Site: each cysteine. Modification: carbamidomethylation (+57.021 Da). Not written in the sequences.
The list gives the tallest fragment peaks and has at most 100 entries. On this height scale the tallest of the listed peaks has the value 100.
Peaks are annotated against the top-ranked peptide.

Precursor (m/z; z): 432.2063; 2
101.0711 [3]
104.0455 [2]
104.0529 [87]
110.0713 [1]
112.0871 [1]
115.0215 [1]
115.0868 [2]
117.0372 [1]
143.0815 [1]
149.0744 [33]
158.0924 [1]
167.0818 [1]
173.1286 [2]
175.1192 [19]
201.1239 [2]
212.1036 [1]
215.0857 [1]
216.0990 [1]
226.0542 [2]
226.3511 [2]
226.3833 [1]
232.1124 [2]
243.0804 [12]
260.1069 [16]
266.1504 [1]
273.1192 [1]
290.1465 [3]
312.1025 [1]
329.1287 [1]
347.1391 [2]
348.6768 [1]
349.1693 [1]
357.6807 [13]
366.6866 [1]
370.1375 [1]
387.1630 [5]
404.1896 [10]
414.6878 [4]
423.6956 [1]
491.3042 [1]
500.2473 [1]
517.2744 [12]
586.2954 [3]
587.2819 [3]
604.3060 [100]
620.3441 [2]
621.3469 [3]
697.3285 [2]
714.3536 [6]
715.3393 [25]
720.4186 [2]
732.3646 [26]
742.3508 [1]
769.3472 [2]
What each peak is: 175.1192 = y1, 290.1465 = y2, 404.1896 = y3, 517.2744 = y4, 604.3060 = y5, 732.3646 = y6, 366.6866 = y6++, 260.1069 = b2, 347.1391 = b3, 158.0924 = y1-NH3, 273.1192 = y2-NH3, 387.1630 = y3-NH3, 500.2473 = y4-NH3, 586.2954 = y5-H2O, 587.2819 = y5-NH3, 714.3536 = y6-H2O, 715.3393 = y6-NH3, 357.6807 = y6-H2O++, 243.0804 = b2-NH3, 329.1287 = b3-H2O, 232.1124 = a2, 423.6956 = precursor-NH3++, 173.1286 = int. SL-CO, 201.1239 = int. SL, 216.0990 = int. QS, 101.0711 = imm. Q, 104.0529 = imm. M, 112.0871 = imm. R-NH3
Top hit: MQSLNDR
Confidence in the match: 99%
Mods: none; Elemental formula: C33H58N12O13S; Theoretical neutral mass: 862.3967 Da; Mass error: +1.6 ppm; Share of listed intensity explained: 83%; Observed mass: 862.398 Da; Residues the ladder does not order: none

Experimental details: The sample comes from Homo sapiens. Sample details: strain: MCF7; material: cells; extract: pan-14-3-3 immunoprecipitation. Proteins were digested with trypsin. These are HCD spectra acquired on Orbitrap Exploris 480.